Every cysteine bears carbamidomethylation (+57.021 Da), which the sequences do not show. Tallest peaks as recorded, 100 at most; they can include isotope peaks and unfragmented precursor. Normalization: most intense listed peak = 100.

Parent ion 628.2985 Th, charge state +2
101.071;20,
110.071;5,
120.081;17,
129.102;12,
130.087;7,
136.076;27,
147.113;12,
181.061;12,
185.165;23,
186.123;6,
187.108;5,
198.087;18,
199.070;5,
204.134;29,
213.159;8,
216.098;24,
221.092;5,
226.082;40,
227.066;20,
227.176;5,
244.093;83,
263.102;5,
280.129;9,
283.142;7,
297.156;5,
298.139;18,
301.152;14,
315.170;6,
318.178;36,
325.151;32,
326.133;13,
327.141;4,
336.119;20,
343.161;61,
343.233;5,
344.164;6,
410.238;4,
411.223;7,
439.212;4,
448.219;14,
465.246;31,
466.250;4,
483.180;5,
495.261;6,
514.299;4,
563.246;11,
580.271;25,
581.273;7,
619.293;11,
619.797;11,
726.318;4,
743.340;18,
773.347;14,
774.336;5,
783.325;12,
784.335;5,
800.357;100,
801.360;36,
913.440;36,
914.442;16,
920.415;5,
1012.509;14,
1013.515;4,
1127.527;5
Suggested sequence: QDVIGYDFNGK
Conf.: 0.99
Modifications: none | Elemental formula: C56H82N14O19 | Intensity explained: 88%
Explained peaks:
  101.071 a1
  120.081 imm. F
  129.102 y1-H2O
  130.087 y1-NH3
  136.076 imm. Y
  147.113 y1
  185.165 int. VI-CO
  186.123 y2-H2O
  187.108 y2-NH3
  204.134 y2
  213.159 int. VI
  216.098 a2
  221.092 int. GY
  226.082 b2-H2O
  227.066 b2-NH3
  244.093 b2
  263.102 int. DF
  301.152 y3-NH3
  315.170 a3
  318.178 y3
  325.151 b3-H2O
  326.133 b3-NH3
  336.119 int. GYD
  343.161 b3
  344.164 b3 iso1
  448.219 y4-NH3
  465.246 y4
  466.250 y4 iso1
  495.261 b5-H2O
  563.246 y5-NH3
  580.271 y5
  581.273 y5 iso1
  619.293 precursor-H2O 2+
  619.797 precursor-H2O 2+ iso1
  743.340 y6
  773.347 b7-H2O
  774.336 b7-NH3
  783.325 y7-NH3
  784.335 y7-NH3 iso1
  800.357 y7
  801.360 y7 iso1
  913.440 y8
  914.442 y8 iso1
  920.415 b8-H2O
  1012.509 y9
  1013.515 y9 iso1
  1127.527 y10

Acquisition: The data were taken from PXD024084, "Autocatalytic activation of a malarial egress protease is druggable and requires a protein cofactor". The sample under study is from Plasmodium falciparum 3D7. Sample conditions: material: schizonts (in human erythrocytes); extract: anti-HA immunoprecipitate, SDS-PAGE gel band; fraction: gel band A. Digestion: trypsin. For these measurements the instrument was Orbitrap Fusion Lumos and fragmentation was done by HCD.